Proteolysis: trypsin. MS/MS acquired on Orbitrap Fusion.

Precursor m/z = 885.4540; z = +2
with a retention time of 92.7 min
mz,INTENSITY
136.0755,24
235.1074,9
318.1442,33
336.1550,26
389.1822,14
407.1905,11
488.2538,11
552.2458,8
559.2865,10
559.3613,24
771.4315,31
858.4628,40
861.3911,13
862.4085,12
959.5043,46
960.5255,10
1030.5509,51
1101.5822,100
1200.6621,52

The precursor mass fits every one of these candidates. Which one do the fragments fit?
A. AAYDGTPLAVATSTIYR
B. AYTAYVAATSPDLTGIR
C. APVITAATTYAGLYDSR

B fits best.

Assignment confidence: confident
Peak assignments: 136.0755 -> Y immonium; 235.1074 -> b2; 318.1442 -> b3-H2O; 336.1550 -> b3; 389.1822 -> b4-H2O; 407.1905 -> b4; 552.2458 -> b5-H2O; 559.3613 -> y5; 771.4315 -> y7; 858.4628 -> y8; 959.5043 -> y9; 1030.5509 -> y10; 1101.5822 -> y11; 1200.6621 -> y12